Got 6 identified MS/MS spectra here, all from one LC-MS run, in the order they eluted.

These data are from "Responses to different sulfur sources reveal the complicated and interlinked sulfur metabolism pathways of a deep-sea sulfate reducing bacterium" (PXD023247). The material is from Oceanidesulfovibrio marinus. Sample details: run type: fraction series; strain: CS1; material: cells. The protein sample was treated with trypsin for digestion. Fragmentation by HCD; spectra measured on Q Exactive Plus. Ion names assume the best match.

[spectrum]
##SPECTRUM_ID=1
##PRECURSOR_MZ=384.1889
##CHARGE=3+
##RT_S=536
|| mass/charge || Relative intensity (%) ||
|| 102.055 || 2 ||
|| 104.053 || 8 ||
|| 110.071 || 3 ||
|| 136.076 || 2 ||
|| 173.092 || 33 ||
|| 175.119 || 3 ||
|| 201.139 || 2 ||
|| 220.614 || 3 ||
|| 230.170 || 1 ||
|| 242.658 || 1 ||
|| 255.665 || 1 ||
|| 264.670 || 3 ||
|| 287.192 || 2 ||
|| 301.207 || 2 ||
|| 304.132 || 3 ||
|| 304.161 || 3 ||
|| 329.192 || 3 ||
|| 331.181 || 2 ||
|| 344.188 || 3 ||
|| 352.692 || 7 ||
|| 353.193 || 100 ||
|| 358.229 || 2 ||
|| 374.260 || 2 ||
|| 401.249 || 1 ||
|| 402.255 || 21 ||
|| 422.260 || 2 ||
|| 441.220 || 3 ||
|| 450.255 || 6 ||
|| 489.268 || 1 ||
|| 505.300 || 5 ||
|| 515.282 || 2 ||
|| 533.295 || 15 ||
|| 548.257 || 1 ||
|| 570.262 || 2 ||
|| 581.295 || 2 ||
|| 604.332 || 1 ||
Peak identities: {"175.12": "y1", "304.16": "y2", "441.22": "y3", "570.26": "y4", "287.19": "b1", "450.26": "b2", "581.30": "b3", "422.26": "a2", "102.06": "imm. E", "104.05": "imm. M", "110.07": "imm. H", "136.08": "imm. Y", "230.17": "whole tag"}
Possible peptides: {"(+229.16)-GYMEHER": 0.90}
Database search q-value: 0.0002
Protein's organism: Oceanidesulfovibrio marinus
Residues the ladder does not order: none

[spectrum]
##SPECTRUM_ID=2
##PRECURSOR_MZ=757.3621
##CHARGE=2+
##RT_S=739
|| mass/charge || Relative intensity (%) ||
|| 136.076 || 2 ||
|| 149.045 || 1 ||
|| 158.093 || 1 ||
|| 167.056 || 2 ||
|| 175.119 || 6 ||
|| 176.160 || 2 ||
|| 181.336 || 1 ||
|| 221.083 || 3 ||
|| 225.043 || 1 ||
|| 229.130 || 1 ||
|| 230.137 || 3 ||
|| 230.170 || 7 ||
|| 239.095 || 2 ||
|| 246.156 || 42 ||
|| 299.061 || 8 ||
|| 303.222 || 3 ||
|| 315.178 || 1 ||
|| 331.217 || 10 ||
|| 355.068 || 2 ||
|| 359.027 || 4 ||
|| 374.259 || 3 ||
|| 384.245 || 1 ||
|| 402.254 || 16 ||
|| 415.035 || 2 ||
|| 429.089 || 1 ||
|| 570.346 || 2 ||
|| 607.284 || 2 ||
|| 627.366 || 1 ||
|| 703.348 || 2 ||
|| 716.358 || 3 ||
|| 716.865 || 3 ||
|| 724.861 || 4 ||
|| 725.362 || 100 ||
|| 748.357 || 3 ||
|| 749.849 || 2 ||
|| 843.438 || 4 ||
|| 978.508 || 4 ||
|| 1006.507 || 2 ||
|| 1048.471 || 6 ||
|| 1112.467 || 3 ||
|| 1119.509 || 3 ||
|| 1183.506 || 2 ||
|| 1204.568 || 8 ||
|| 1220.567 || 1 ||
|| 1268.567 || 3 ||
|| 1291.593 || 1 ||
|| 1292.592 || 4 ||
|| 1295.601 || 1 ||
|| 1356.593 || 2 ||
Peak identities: {"175.12": "y1", "246.16": "y2", "1112.47": "y10", "1183.51": "y11", "331.22": "b1", "402.25": "b2", "570.35": "b4", "627.37": "b5", "843.44": "b7", "1006.51": "b8", "1268.57": "b10", "158.09": "y1-NH3", "229.13": "y2-NH3", "607.28": "y5-CH4SO", "1048.47": "y10-CH4SO", "1119.51": "y11-CH4SO", "384.25": "b2-H2O", "1204.57": "b10-CH4SO", "303.22": "a1", "374.26": "a2", "978.51": "a8", "725.36": "p-CH4SO(2+)", "748.36": "p-H2O(2+)", "136.08": "imm. Y", "230.17": "whole tag"}
Possible peptides: {"(+229.16)-TAPAGSEYM(+15.99)DAR": 0.99}
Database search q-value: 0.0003
Protein's organism: Oceanidesulfovibrio marinus
Residues the ladder does not order: P3-A4, S6-E7, M9-D10

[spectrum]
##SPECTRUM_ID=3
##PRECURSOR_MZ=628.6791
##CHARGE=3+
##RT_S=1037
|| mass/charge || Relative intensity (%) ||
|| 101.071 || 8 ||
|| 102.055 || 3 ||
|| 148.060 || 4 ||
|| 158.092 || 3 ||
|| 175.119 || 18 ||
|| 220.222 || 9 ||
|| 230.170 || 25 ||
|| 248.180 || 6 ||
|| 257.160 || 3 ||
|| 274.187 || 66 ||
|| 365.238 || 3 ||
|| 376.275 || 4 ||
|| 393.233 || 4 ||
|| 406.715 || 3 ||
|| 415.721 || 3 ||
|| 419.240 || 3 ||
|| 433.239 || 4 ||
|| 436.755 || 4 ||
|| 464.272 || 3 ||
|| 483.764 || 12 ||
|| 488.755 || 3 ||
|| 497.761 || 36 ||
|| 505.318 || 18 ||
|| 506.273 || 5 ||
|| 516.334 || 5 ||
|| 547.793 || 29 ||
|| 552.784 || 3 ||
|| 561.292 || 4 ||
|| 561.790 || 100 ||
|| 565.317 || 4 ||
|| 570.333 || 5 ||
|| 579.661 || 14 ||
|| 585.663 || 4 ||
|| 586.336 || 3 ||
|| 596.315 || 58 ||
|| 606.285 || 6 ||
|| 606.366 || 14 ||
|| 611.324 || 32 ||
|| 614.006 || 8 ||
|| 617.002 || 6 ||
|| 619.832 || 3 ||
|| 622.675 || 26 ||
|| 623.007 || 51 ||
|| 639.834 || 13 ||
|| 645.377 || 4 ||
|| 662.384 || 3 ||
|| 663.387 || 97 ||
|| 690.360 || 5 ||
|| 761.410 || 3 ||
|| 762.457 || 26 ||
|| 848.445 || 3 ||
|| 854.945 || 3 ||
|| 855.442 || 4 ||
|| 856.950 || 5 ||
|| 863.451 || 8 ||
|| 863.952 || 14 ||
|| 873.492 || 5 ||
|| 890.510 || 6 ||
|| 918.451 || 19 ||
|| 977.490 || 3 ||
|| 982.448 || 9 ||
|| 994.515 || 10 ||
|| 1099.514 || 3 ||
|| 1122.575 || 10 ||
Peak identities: {"148.06": "y1", "505.32": "y2", "606.37": "y3", "663.39": "y4", "762.46": "y5", "890.51": "y6", "433.24": "b6(2+)", "994.52": "b7", "497.76": "b7(2+)", "1122.58": "b8", "561.79": "b8(2+)", "611.32": "b9(2+)", "639.83": "b10(2+)", "690.36": "b11(2+)", "645.38": "y4-H2O", "873.49": "y6-NH3", "436.76": "y6-H2O(2+)", "761.41": "b5-NH3", "848.45": "b6-NH3", "977.49": "b7-NH3", "488.76": "b7-H2O(2+)", "552.78": "b8-H2O(2+)", "622.68": "p-H2O(3+)", "623.01": "p-NH3(3+)", "516.33": "internal-GTK(+229.16)", "101.07": "imm. Q", "102.06": "imm. E", "230.17": "whole tag"}
Possible peptides: {"(+229.16)-RFGSTSEQVGTK(+229.16)E": 0.99}
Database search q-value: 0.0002
Residues the ladder does not order: R1-S6

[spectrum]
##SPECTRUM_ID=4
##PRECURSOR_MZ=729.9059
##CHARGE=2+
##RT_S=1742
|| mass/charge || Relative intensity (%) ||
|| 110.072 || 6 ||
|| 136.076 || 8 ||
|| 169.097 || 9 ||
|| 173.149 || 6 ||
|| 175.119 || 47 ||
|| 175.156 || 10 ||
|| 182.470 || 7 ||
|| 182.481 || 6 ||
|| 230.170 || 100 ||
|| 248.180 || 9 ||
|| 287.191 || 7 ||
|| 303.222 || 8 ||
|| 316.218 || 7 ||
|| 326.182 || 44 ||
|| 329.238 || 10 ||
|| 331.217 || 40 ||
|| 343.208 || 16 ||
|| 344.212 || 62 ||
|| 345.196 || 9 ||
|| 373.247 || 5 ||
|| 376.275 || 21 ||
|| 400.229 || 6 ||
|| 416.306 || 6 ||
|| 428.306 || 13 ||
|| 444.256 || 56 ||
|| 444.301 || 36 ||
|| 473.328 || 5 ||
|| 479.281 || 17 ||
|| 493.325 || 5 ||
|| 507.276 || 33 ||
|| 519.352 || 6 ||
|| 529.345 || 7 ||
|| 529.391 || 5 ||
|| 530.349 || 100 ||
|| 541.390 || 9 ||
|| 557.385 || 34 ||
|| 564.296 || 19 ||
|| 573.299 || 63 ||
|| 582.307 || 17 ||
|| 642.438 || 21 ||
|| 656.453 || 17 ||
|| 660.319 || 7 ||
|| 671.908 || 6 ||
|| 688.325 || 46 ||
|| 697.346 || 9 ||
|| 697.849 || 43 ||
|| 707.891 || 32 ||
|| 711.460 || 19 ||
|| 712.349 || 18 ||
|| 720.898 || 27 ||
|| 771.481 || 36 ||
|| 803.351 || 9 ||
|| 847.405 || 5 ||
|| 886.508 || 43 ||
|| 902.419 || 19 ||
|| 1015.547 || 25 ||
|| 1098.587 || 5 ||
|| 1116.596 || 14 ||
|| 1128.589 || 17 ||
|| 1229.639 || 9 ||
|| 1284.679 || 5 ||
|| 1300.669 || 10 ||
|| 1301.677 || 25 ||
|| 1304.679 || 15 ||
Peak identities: {"175.12": "y1", "343.21": "y3", "444.26": "y4", "573.30": "y5", "688.33": "y6", "803.35": "y7", "902.42": "y8", "1128.59": "y10", "331.22": "b1", "444.30": "b2", "557.39": "b3", "656.45": "b4", "771.48": "b5", "886.51": "b6", "1015.55": "b7", "1116.60": "b8", "1284.68": "b10", "326.18": "y3-NH3", "1098.59": "b8-H2O", "303.22": "a1", "416.31": "a2", "529.39": "a3", "720.90": "p-H2O(2+)", "169.10": "internal-PA", "230.17": "whole tag"}
Possible peptides: {"(+229.16)-TLIVDDETPAR": 0.99}
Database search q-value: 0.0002
Residues the ladder does not order: P9-A10

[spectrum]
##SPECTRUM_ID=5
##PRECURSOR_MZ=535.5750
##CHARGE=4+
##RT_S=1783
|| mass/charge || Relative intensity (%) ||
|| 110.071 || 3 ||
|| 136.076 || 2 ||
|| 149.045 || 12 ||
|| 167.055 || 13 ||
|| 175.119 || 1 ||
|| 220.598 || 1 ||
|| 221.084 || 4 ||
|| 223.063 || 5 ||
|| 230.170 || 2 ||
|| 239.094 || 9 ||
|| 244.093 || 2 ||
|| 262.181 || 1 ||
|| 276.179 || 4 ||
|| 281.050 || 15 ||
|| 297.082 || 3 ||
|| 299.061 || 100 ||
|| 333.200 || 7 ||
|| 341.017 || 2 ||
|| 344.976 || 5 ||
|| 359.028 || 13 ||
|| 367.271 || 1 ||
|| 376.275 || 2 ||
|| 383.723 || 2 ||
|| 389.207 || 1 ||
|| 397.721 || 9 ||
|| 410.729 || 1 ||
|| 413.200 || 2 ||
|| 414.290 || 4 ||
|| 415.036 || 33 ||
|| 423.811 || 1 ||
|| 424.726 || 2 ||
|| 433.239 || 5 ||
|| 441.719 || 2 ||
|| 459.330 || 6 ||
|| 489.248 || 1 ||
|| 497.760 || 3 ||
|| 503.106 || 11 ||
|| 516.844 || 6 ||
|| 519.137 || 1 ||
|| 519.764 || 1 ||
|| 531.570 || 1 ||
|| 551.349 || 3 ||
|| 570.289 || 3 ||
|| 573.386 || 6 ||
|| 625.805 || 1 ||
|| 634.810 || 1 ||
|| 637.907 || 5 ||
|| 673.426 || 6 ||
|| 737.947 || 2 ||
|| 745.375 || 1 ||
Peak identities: {"376.28": "y1", "367.27": "y2(2+)", "423.81": "y3(2+)", "459.33": "y4(2+)", "516.84": "y5(2+)", "573.39": "y6(2+)", "637.91": "y7(2+)", "673.43": "y8(2+)", "737.95": "y9(2+)", "414.29": "b2", "551.35": "b3", "276.18": "b3(2+)", "333.20": "b4(2+)", "397.72": "b5(2+)", "433.24": "b6(2+)", "497.76": "b7(2+)", "389.21": "b5-NH3(2+)", "424.73": "b6-NH3(2+)", "489.25": "b7-NH3(2+)", "110.07": "imm. H", "230.17": "whole tag"}
Possible peptides: {"(+229.16)-LAHNEAEIDALK(+229.16)K(+229.16)": 0.99}
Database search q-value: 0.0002
Residues the ladder does not order: L1-A2

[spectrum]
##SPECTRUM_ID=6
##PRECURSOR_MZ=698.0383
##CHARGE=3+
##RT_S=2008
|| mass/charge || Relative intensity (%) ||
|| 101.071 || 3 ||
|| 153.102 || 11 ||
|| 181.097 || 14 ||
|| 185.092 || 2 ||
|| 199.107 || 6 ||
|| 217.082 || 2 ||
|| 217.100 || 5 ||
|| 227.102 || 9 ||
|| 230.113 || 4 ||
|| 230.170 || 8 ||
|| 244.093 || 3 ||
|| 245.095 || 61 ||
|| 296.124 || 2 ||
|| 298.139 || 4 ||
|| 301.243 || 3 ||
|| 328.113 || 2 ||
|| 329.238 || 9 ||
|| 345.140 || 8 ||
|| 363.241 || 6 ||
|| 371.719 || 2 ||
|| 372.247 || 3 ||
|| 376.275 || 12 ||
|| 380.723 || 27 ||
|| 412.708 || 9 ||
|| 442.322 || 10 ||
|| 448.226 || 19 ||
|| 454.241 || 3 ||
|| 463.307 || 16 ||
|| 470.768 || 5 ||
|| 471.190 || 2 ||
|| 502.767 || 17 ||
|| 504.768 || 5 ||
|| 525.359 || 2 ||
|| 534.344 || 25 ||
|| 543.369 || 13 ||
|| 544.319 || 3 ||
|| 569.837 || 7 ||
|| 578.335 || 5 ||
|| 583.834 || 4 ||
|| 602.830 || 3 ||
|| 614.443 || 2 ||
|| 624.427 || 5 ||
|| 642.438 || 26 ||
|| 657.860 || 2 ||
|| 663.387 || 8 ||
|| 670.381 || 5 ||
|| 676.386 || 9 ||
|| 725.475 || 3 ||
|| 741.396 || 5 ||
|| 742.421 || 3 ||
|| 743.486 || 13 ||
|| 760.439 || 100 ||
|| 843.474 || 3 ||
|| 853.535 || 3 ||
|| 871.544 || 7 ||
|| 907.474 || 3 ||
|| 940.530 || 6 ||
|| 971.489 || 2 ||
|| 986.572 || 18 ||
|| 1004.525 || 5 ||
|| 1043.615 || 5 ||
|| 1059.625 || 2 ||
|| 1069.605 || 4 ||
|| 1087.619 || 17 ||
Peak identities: {"376.28": "y1", "578.34": "y3", "741.40": "y4", "971.49": "y6", "412.71": "b5(2+)", "448.23": "b6(2+)", "504.77": "b7(2+)", "602.83": "b9-H2O(2+)", "101.07": "imm. Q", "230.17": "whole tag"}
Possible peptides: {"(+229.16)-EHEAQALLTEYSDK(+229.16)": 0.85, "something unlisted": 0.15}
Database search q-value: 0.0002
Protein's organism: Oceanidesulfovibrio marinus
Residues the ladder does not order: E1-Q5, T9-E10, S12-D13